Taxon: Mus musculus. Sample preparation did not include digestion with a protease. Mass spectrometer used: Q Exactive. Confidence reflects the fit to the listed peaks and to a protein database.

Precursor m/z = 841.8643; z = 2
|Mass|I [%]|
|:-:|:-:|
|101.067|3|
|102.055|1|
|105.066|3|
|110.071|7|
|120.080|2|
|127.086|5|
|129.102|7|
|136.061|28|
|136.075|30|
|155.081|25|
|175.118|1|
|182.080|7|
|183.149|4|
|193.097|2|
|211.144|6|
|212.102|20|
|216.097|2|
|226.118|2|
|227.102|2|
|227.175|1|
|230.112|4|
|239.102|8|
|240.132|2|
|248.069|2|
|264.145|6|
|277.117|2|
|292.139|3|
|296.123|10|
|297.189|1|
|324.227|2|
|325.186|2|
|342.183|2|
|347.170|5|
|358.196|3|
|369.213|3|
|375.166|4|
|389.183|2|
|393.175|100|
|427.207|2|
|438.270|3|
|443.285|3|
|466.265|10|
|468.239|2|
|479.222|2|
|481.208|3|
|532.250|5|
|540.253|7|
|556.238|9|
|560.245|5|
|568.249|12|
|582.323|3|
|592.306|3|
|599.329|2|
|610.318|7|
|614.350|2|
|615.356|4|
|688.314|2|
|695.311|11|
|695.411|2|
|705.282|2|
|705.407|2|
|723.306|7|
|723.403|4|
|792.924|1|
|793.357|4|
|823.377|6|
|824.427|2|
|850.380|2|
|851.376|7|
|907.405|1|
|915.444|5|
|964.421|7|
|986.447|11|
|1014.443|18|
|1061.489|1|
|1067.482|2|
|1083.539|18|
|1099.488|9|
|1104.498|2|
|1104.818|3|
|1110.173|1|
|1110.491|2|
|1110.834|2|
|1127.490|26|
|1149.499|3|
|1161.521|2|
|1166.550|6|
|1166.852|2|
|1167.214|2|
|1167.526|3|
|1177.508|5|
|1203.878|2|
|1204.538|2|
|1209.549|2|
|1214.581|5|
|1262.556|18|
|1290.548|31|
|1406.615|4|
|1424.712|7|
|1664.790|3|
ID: (+42.01)-AYPGHPGAGGGYYPGGY 99%
Molecular formula: C79H99N19O23 | Intensity explained: 50% | Bonds covered: 11 of 16 | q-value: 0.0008 | Observed mass: 1681.714 Da | Residues the ladder does not order: A1-Y2, P3-H5, P6-A8
Fragment ions: 110.071 Imm-H, 136.075 Imm-Y, 182.080 y1, 212.102 int. PGG, 226.118 int. PGA, 239.102 y2, 277.117 b2, 292.139 int. PGH, 296.123 y3, 375.166 y4-H2O, 393.175 y4, 481.208 int. GYYP, 540.253 a5, 556.238 y5, 568.249 b5, 793.357 b8, 850.380 b9, 907.405 b10, 964.421 b11, 1099.488 a12, 1127.490 b12, 1262.556 a13, 1290.548 b13, 1406.615 y15